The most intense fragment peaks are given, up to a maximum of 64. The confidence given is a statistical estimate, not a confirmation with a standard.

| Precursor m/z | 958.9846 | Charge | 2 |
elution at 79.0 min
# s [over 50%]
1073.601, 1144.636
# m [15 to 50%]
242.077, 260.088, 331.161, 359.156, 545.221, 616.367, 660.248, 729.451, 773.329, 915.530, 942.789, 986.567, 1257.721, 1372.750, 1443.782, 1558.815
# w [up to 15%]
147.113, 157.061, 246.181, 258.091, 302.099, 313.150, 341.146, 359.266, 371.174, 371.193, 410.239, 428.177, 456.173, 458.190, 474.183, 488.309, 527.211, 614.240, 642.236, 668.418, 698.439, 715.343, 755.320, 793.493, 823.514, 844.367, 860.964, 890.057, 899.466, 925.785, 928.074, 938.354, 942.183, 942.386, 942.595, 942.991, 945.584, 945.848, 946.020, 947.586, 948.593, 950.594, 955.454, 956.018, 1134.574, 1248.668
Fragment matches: y1 at 147.113 | y2 at 246.181 | y3 at 359.266 | y4 at 488.309 | y5 at 616.367 | y6 at 729.451 | y7 at 915.530 | y8 at 986.567 | y9 at 1073.601 | y10 at 1144.636 | y11 at 1257.721 | y12 at 1372.750 | y13 at 1443.782 | y14 at 1558.815 | b3 at 260.088 | b4 at 359.156 | b5 at 474.183 | b6 at 545.221 | b7 at 660.248 | b8 at 773.329 | b9 at 844.367 | b3-H2O at 242.077 | b4-H2O at 341.146 | b5-H2O at 456.173 | b6-H2O at 527.211 | b7-H2O at 642.236 | b8-H2O at 755.320 | a4 at 331.161 | int. DAD at 302.099 | int. IQE at 371.193
Proposed peptide: N(deam)SGVDADIASAWIQELVK, 99%
Elemental formula: C84H133N21O30 | Mass error: +1.0 ppm | Share of listed intensity explained: 75% | Backbone bonds with an ion: 15 of 17 | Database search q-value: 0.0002 | Source protein: Sll1239 protein (sll1239, P74001) | Protein positions: 114-131 | Taxon: Synechocystis sp.

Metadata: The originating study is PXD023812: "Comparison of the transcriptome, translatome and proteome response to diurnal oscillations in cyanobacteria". Sample origin: Synechocystis sp. PCC 6803 substr. GT-I. Experimental condition: strain: PCC 6803 substrain GT-I; material: cells; medium: BG-11; setting: turbidostat photobioreactor, artificial day-night light regime, 7% CO2. The peptides result from digestion with trypsin. These are HCD spectra acquired on Q Exactive HF.